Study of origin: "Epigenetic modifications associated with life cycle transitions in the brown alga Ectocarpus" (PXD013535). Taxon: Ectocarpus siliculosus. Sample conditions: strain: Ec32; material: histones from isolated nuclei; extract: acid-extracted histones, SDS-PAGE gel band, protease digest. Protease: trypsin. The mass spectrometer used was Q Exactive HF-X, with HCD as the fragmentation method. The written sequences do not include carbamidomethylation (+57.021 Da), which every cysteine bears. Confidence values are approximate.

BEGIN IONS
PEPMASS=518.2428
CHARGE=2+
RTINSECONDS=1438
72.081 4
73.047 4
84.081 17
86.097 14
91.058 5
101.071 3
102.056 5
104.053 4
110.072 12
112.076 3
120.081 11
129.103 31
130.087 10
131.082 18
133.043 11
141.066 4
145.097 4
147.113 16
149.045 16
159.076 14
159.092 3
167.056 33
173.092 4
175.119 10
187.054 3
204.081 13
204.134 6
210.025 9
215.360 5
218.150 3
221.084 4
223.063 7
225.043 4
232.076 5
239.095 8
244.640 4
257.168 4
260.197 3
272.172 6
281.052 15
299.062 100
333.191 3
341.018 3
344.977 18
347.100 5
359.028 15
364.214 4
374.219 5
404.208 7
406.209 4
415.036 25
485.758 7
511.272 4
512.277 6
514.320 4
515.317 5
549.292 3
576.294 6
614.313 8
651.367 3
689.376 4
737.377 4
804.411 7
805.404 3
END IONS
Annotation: {"84.08": "Imm-K-NH3", "86.10": "Imm-L/I", "101.07": "Imm-Q", "102.06": "Imm-E", "129.10": "y(1)-H2O", "130.09": "y(1)-NH3", "133.04": "a(1)", "147.11": "y(1)", "204.08": "a(2)", "218.15": "y(2)", "232.08": "b(2)", "347.10": "b(3)", "804.41": "y(7)"}
ID: CADLTEQAK [near certain, 99%]
Chemical formula: C41H70N12O17S
Monoisotopic mass: 1034.4703 Da
Error: +0.8 ppm
Explained intensity: 23%
Source protein: Aconitate hydratase (ACO, D7FQN5)
Location: 402-410